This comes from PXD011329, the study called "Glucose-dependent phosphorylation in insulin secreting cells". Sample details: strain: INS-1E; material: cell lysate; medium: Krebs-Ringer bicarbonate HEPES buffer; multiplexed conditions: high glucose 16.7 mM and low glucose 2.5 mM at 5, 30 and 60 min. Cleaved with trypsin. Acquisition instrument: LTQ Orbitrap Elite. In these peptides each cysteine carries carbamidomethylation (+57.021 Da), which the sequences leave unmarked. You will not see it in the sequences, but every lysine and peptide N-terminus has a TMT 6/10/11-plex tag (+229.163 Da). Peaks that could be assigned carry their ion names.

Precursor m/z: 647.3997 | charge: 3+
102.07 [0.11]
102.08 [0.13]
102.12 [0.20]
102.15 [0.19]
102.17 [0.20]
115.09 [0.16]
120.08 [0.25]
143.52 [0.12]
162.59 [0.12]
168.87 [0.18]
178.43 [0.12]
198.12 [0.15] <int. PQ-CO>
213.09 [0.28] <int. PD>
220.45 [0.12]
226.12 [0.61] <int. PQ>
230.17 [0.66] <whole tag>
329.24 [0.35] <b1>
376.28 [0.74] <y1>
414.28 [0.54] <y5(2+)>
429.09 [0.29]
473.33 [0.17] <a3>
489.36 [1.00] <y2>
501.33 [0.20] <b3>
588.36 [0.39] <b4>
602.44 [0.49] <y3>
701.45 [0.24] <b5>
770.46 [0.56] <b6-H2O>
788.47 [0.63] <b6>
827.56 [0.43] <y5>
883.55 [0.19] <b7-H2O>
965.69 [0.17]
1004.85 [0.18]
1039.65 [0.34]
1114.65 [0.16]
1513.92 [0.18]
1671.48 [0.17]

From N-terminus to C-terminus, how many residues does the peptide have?
Residue count: 14.

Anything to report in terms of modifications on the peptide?
No, nothing to report.

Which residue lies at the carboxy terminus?
K (lysine).

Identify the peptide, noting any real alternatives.
VTASLSLPDPQILK
Match confidence: 99%